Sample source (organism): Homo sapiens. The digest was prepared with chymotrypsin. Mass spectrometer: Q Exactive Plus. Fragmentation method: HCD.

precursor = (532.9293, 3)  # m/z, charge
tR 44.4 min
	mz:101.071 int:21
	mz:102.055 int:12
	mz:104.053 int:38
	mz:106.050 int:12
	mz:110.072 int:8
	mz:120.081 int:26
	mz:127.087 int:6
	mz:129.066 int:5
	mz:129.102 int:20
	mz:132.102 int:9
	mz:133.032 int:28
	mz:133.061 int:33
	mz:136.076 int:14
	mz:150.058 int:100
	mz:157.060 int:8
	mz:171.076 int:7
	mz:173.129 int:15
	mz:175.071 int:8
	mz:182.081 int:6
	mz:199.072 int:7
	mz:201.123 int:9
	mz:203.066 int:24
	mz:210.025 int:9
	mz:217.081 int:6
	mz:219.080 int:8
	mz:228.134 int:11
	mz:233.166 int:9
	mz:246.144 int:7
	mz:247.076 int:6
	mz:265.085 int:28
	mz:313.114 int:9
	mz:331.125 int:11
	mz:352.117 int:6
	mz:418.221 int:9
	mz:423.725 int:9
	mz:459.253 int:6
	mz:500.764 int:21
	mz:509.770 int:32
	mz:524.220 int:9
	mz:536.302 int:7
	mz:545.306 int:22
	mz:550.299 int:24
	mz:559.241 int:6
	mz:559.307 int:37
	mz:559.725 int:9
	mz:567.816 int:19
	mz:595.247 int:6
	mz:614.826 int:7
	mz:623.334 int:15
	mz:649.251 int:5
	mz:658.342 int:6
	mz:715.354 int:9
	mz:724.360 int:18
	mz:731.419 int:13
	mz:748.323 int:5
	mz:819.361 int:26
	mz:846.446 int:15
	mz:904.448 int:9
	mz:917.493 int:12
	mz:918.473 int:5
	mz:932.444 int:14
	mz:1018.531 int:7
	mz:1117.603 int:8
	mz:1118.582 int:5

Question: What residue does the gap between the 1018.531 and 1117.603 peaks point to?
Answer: Measured gap 99.072 versus residue mass 99.068: a match to valine (V).

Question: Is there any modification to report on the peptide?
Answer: Modifications to report: none.

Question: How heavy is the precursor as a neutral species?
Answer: It comes to 1595.766 Da, via (m/z − 1.00728) × 3.

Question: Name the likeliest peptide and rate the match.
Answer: IGRKFEDATVQSDM (near certain, 99%)

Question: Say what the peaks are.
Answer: y1 (150.058), Imm-M (104.053), b10++ (559.307), b9++ (509.770), y2 (265.085), Imm-F (120.081), b10-H2O++ (550.299), int SD (203.066), b9-H2O++ (500.764), Imm-Q (101.071), b13++ (724.360), int TV-CO (173.129), b7 (846.446), b11++ (623.334), b6 (731.419), Imm-E (102.055), int QSD (331.125), int VQ (228.134), b7++ (423.725), int QSD-H2O (313.114), int TV (201.123), b13-H2O++ (715.354), int SD-CO (175.071), b10 (1117.603), b9 (1018.531), y3 (352.117), y2-H2O (247.076)

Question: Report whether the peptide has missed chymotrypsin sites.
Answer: 1, located after F5.

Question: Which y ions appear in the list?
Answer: y1, y2 and y3.

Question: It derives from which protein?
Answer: Heat shock-related 70 kDa protein 2 (HSPA2, P54652), residues 75 to 88.

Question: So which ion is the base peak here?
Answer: mz=150.058; ion=y1; description=the last residue (M), charge 1+